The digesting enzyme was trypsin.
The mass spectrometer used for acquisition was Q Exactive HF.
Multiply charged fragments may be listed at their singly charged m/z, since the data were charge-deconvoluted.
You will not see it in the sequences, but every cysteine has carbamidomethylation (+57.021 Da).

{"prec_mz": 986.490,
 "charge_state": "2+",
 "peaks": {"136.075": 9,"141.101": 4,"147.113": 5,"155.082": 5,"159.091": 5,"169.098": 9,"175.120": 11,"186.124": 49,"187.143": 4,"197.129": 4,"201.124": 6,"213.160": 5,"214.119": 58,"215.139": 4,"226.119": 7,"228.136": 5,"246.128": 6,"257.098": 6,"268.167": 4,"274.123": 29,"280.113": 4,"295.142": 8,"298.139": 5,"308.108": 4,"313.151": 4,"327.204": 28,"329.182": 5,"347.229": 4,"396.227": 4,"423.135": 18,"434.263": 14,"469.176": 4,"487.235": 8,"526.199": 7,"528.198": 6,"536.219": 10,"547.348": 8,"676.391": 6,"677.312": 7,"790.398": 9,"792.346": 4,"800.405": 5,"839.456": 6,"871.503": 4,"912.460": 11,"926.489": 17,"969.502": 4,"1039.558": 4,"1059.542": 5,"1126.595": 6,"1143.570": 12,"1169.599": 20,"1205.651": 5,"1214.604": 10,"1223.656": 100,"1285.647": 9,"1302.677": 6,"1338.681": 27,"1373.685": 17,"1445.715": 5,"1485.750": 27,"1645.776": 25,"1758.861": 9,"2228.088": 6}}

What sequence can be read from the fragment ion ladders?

Precursor m/z 986.490 at 2+ works out to 1970.965 Da neutral mass.

y series, reading in from the C-terminus, initial value water plus a proton (19.018):
y1 147.113: +128.095 = K
y3 347.229: +200.116 = perhaps L/I + S, or T + V (order unknown)
y4 434.263: +87.034 = S
y5 547.348: +113.085 = L/I
y6 676.391: +129.043 = E
y7 839.456: +163.065 = Y
y8 926.489: +87.033 = S
y10 1126.595: +200.106 = perhaps L/I + S, or T + V (order unknown)
y11 1223.656: +97.061 = P
y12 1338.681: +115.025 = D
y13 1485.750: +147.069 = F
y14 1645.776: +160.026 = C(+57.02)
y15 1758.861: +113.085 = L/I
Intact peptide (MH+) less the final y ion: 213.11 = perhaps G + R, or N + V (order unknown)

The b-ion series, read from the N-terminus, with a start of 1.007 (one proton):
b2 214.119: +213.112 = perhaps G + R, or N + V (order unknown)
b3 327.204: +113.085 = L/I
b4 487.235: +160.031 = C(+57.02)

Sequence with mass gaps: [213.112]LCFDP[200.106]SYELS[200.116]K. L = Leu or Ile.

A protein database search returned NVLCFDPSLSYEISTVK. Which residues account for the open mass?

NV accounts for the 213.112 gap (calc. 213.111).
SL accounts for the 200.106 gap (calc. 200.116).
TV accounts for the 200.116 gap (calc. 200.116).
The whole peptide comes to 1970.966 Da, against 1970.965 measured.

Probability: 99%
Marked peaks: 136.075: immonium Y, 147.113: y1, 186.124: a2, 201.124: int SL, 213.160: int VL, 214.119: b2, 246.128: int LC-CO, 274.123: int LC, 280.113: int CF-CO, 308.108: int CF, 327.204: b3, 347.229: y3, 423.135: int CFD, 434.263: y4, 487.235: b4, 536.219: int LCFD, 547.348: y5, 676.391: y6, 677.312: int PSLSYE, 839.456: y7, 926.489: y8, 1126.595: y10, 1205.651: y11-H2O, 1223.656: y11, 1338.681: y12, 1485.750: y13, 1645.776: y14, 1758.861: y15